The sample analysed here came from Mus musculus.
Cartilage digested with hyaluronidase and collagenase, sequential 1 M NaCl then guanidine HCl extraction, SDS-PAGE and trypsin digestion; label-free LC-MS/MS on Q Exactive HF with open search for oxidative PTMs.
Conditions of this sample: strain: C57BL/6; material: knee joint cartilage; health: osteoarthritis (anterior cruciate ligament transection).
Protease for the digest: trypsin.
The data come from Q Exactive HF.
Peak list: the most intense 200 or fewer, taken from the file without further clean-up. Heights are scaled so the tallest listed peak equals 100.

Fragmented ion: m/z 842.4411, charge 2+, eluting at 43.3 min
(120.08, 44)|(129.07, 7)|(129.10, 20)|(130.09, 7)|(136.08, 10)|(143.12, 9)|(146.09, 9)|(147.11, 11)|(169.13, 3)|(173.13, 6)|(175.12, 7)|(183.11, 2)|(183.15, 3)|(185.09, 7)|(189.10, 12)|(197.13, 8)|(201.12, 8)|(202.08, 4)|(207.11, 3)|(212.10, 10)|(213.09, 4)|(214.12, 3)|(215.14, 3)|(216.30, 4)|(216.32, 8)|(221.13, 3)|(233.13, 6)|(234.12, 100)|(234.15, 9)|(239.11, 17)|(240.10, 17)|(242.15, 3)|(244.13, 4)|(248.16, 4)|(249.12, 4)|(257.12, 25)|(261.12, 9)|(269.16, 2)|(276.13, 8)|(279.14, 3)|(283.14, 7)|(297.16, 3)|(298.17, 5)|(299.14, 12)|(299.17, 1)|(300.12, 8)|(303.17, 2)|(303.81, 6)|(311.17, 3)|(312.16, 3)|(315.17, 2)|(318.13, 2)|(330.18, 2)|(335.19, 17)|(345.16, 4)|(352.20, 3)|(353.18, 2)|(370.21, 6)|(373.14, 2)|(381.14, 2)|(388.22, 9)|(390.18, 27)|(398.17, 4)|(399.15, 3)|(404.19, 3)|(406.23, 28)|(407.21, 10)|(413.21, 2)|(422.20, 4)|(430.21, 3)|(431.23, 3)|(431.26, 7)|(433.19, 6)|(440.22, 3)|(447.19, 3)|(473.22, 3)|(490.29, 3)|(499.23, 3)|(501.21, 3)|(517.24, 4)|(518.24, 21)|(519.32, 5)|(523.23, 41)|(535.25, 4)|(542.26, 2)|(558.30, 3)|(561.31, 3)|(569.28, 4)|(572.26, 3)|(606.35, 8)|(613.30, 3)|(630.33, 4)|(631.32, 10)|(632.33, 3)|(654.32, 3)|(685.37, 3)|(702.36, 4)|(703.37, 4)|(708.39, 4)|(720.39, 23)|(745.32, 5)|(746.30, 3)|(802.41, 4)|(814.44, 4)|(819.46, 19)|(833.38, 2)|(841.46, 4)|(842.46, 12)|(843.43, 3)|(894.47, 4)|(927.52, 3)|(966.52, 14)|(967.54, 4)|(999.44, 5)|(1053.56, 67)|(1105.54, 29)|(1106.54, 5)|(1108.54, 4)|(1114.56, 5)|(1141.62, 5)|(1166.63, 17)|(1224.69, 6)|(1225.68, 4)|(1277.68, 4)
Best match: [Carbamidomethyl]-GFQQISFVNSIATSK
Match confidence: 70%
Observed mass: 1682.868 Da
Peak labels:
Imm-F	120.08
y1-H2O	129.10
y1-NH3	130.09
y1	147.11
internal-IS-CO	173.13
internal-IS-H2O	183.11
internal-IS	201.12
internal-NS	202.08
internal-VN	214.12
a2	234.12
y2	234.15
internal-QI	242.15
internal-QQ	257.12
internal-FQ	276.13
internal-NSI-H2O	297.16
internal-NSI	315.17
y3	335.19
internal-QQI	370.21
b3-NH3	373.14
y4-H2O	388.22
b3	390.18
y4	406.23
b4-NH3	501.21
b4	518.24
y5	519.32
y6	606.35
b5-H2O	613.30
b5	631.32
y7-NH3	703.37
y7	720.39
y8-NH3	802.41
y8	819.46
y9	966.52
y10	1053.56
y11	1166.63
y12-NH3	1277.68